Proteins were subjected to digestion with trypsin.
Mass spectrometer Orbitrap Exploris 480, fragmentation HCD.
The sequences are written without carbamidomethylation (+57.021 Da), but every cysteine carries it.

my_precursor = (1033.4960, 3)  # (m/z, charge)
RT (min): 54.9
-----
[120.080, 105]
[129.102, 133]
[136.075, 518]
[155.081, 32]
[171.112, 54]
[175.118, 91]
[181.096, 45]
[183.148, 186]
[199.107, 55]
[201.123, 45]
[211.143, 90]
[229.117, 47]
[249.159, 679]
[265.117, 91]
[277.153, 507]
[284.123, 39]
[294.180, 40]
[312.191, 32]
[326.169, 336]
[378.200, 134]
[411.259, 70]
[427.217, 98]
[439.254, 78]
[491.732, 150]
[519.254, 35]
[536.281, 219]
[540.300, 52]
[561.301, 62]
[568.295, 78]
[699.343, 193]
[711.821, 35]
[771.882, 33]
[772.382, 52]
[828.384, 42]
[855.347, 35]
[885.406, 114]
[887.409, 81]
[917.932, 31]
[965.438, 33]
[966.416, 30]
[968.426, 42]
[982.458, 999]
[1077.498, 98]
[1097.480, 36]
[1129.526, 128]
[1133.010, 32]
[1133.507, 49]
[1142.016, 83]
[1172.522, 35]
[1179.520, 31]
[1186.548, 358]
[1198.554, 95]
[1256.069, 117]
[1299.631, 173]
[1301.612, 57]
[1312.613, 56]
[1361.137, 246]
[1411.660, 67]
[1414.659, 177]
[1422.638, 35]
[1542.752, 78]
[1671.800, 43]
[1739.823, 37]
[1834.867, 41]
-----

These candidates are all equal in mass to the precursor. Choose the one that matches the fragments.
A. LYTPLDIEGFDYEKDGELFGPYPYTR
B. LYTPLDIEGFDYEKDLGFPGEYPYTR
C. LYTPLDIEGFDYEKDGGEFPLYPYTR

B, LYTPLDIEGFDYEKDLGFPGEYPYTR. Matched b and y ions per candidate: 20 for A, 25 for B and 19 for C.

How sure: 99%
Fragment matches:
120.080  imm(F)
136.075  imm(Y)
155.081  internal PG
171.112  internal LG
175.118  y1
181.096  internal TP-18
183.148  internal PL-28
199.107  internal TP
201.123  internal LD-28
211.143  internal PL
229.117  internal LD
249.159  a2
265.117  internal YT
277.153  b2
284.123  internal PGE
294.180  internal TPL-18
312.191  internal TPL
326.169  internal PLD
378.200  b3
427.217  internal TPLD
439.254  internal PLDI
491.732  y8^2
519.254  y4-17
536.281  y4
568.295  internal PLDIE
699.343  y5
771.882  y13^2
772.382  y13^2 M+1
828.384  y6
885.406  y7
917.932  y15^2
965.438  y8-17
982.458  y8
1077.498  y18^2
1129.526  y9
1133.010  y19-18^2
1133.507  y19-17^2
1142.016  y19^2
1186.548  y10
1198.554  y20^2
1256.069  y21^2
1299.631  y11
1312.613  y22^2
1361.137  y23^2
1411.660  y24^2
1414.659  y12
1542.752  y13
1671.800  y14
1834.867  y15